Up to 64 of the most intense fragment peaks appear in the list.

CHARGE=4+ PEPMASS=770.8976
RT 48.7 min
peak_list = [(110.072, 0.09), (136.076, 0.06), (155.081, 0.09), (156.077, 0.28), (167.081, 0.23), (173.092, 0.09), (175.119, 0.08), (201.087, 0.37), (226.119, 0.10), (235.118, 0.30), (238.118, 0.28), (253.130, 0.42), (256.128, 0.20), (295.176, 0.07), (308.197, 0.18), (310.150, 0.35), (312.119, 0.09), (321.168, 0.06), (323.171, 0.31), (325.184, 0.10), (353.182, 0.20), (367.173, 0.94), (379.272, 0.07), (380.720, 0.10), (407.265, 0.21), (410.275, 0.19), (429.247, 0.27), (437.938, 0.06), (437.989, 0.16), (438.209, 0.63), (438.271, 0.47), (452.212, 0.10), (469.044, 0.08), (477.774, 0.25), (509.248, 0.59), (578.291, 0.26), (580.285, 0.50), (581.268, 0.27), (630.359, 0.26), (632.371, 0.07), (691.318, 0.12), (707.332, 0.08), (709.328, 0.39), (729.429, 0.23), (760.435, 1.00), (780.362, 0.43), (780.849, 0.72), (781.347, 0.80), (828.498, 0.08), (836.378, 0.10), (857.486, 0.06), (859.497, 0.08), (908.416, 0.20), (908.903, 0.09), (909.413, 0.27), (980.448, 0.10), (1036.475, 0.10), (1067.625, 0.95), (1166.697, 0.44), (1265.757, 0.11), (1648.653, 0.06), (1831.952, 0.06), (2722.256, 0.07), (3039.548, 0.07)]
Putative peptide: PGLGLPPGAPPLVVPSAPPQEEAEAEAAAGGPH
Match confidence: 99%
Other possibilities: none
Calculated mass: 3079.5615 Da
Explained intensity: 80%
Bonds covered: 21 of 32
Source protein: Arrestin domain-containing protein 1 (ARRDC1, Q8N5I2)
Residues: 295-327
Protein's organism: Homo sapiens
Order not shown by the fragments: P1-G2, L3-G4, G8-A9, P11-L12, P15-A17, P18-E22
Peak labels: immonium H 110.07, b2 155.08, y1 156.08, int EA-CO 173.09, int EA 201.09, int PQ 226.12, y2-H2O 235.12, int PSA-H2O 238.12, y2 253.13, int PSA 256.13, int LPP 308.20, y3 310.15, int PPQ 323.17, b4 325.18, int PSAP 353.18, y4 367.17, int PPLV 407.27, a5 410.28, y5 438.21, b5 438.27, int PPQE 452.21, y6 509.25, int PSAPPQ 578.29, y7 580.29, b7 632.37, y8-H2O 691.32, y8 709.33, b9 760.44, y9 780.36, y16^2 780.85, y16^2+i 781.35, b10 857.49, y19^2 908.42, y10 909.41, y11 980.45, b12 1067.63, b13 1166.70, b14 1265.76

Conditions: In terms of species, the sample is from Homo sapiens. Fragmented using HCD.